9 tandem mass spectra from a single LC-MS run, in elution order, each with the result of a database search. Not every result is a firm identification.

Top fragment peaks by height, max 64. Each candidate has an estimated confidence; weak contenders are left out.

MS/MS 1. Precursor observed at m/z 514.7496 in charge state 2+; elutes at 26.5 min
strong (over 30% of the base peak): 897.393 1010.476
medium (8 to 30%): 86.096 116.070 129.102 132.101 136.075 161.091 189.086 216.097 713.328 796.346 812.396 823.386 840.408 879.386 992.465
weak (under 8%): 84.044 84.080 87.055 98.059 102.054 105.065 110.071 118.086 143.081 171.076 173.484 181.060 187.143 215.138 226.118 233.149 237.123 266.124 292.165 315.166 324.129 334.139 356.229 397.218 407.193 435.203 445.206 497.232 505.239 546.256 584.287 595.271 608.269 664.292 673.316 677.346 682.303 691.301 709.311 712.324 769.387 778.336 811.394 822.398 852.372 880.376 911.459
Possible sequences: {"STYKDSNTL": 0.98}
Labelled peaks: 84.080 -> immonium K-NH3, 86.096 -> immonium L/I, 87.055 -> immonium N, 132.101 -> y1, 136.075 -> immonium Y, 161.091 -> a2, 171.076 -> b2-H2O, 189.086 -> b2, 215.138 -> y2-H2O, 233.149 -> y2, 292.165 -> int(YK), 334.139 -> b3-H2O, 407.193 -> int(YKD), 445.206 -> int(KDSN), 595.271 -> b5, 664.292 -> b6-H2O, 677.346 -> y6, 682.303 -> b6, 778.336 -> b7-H2O, 796.346 -> b7, 822.398 -> y7-H2O, 823.386 -> y7-NH3, 840.408 -> y7, 879.386 -> b8-H2O, 897.393 -> b8
Probable co-eluting peptide: SQVEGEHQL, charge 2, m/z 513.75; its peaks: 216.097 -> b2, 315.166 -> b3, 397.218 -> y3, 712.324 -> y6, 811.394 -> y7

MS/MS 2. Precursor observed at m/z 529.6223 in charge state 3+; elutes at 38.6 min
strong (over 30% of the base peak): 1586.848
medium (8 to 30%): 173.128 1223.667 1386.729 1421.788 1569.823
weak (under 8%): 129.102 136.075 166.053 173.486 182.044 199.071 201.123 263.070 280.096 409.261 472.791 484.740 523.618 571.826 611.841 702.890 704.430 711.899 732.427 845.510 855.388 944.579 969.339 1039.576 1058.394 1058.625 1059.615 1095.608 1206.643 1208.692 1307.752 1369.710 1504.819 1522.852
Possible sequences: no reliable match

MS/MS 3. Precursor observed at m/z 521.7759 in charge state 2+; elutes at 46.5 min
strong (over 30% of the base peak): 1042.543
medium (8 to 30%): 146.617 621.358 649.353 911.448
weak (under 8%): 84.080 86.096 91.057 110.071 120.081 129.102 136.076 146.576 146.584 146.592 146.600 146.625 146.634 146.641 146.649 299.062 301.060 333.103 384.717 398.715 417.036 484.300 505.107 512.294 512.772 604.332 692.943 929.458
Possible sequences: {"RLQGGHFDL": 0.75}
Labelled peaks: 86.096 -> immonium L/I, 110.071 -> immonium H, 120.081 -> immonium F, 398.715 -> b7^2+, 484.300 -> a5, 512.294 -> b5, 512.772 -> p-H2O^2+, 621.358 -> a6, 649.353 -> b6, 911.448 -> b8, 1042.543 -> p

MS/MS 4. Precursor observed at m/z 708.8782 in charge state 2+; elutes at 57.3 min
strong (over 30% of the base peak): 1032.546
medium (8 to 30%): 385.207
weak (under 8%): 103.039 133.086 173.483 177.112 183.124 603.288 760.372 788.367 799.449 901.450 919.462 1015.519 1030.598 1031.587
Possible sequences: none found

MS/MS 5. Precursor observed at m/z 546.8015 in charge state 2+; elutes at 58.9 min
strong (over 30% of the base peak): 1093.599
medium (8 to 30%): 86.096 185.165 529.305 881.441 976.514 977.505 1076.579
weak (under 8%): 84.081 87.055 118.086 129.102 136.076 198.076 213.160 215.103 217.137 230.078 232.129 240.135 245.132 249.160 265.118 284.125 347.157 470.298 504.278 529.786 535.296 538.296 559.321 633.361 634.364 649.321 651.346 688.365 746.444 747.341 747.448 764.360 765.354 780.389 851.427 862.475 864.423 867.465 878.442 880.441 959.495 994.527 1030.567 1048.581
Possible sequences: {"VLKEYLDNV": 0.90}
Labelled peaks: 84.081 -> immonium K-NH3, 86.096 -> immonium L/I, 87.055 -> immonium N, 118.086 -> y1, 136.076 -> immonium Y, 185.165 -> a2, 213.160 -> b2, 215.103 -> y2-NH3, 232.129 -> y2, 347.157 -> y3, 470.298 -> b4, 633.361 -> b5, 746.444 -> b6, 880.441 -> y7
Probable co-eluting peptide: VLTEFTREV, charge 2, m/z 547.30; its peaks: 504.278 -> y4, 651.346 -> y5, 780.389 -> y6, 881.441 -> y7, 976.514 -> b8, 994.527 -> y8

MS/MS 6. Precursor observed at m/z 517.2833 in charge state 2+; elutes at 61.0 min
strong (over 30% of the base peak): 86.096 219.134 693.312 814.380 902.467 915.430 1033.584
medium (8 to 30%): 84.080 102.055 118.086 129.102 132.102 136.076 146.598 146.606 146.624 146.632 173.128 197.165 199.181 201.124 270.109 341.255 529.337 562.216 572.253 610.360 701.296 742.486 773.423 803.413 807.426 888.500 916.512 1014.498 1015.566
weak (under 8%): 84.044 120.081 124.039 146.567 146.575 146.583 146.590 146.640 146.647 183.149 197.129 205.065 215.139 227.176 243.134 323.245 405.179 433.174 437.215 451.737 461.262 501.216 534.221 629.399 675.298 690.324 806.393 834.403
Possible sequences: {"KVLPGDYEI": 0.90}
Labelled peaks: 84.044 -> immonium E-H2O, 84.080 -> immonium K-NH3, 86.096 -> immonium L/I, 102.055 -> immonium E, 132.102 -> y1, 136.076 -> immonium Y, 243.134 -> y2-H2O, 270.109 -> int(PGD), 323.245 -> b3-H2O, 341.255 -> b3, 433.174 -> int(PGDY), 451.737 -> b8^2+, 562.216 -> int(PGDYE), 610.360 -> b6, 675.298 -> y6-H2O, 693.312 -> y6, 773.423 -> b7, 806.393 -> y7, 902.467 -> b8
Probable co-eluting peptide: GM(ox)AGPAAEITV, charge 2, m/z 516.76; its peaks: 118.086 -> y1, 205.065 -> b2, 219.134 -> y2, 461.262 -> y4, 501.216 -> b6, 572.253 -> b7, 701.296 -> b8, 814.380 -> b9, 915.430 -> b10

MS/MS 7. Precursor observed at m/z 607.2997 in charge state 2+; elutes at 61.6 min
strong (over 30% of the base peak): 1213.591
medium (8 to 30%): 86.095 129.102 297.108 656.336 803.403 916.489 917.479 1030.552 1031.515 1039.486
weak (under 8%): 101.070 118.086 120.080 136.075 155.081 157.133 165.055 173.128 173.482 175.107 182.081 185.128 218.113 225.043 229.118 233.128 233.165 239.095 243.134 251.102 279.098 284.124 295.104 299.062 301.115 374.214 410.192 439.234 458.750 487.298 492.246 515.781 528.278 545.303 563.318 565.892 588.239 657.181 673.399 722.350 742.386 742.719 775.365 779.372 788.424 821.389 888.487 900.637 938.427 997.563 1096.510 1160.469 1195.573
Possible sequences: {"KFYGPEGPYGV": 0.95}
Labelled peaks: 118.086 -> y1, 120.080 -> immonium F, 136.075 -> immonium Y, 175.107 -> y2, 439.234 -> b3, 492.246 -> y5, 722.350 -> b6, 775.365 -> y8, 779.372 -> b7, 938.427 -> y9, 1039.486 -> b9, 1096.510 -> b10, 1213.591 -> p
Probable co-eluting peptide: ALLEDSVIRQA, charge 2, m/z 607.84; its peaks: 185.128 -> b2, 218.113 -> y2, 374.214 -> y3, 487.298 -> y4, 673.399 -> y6, 788.424 -> y7, 997.563 -> b9, 1030.552 -> y9

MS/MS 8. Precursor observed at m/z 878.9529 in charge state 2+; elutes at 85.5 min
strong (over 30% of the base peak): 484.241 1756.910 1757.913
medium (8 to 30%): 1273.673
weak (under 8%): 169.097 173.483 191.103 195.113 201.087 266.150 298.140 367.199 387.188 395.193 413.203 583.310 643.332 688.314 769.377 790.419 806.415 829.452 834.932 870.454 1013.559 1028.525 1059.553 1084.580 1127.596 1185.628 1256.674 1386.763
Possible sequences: no confident match

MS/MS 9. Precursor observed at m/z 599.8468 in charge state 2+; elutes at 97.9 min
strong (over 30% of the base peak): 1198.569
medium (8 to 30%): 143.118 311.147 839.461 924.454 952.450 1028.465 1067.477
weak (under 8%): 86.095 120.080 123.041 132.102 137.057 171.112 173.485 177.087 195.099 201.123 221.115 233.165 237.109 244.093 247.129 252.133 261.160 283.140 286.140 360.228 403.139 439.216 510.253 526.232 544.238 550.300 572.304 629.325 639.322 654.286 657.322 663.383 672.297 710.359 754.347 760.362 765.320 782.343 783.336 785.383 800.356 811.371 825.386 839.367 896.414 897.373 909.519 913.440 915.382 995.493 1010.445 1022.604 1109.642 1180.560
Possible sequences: {"FLVPLGPGQISA": 0.98}
Labelled peaks: 86.095 -> immonium L/I, 120.080 -> immonium F, 177.087 -> y2, 233.165 -> a2, 261.160 -> b2, 360.228 -> b3, 572.304 -> y6, 629.325 -> y7, 839.461 -> y9, 909.519 -> b9, 1022.604 -> b10, 1109.642 -> b11

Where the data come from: Taxonomy: Homo sapiens. The sample: run type: fraction series; strain: SK-N-MC expressing HLA-A*02:01; material: cells; health: Ewing sarcoma; treatment: untreated; extract: HLA class I peptides (bb7.2 immunoprecipitation); fraction: 10. Was there a digestion step? No, the peptides were measured without protease treatment. The instrument used was Orbitrap Fusion.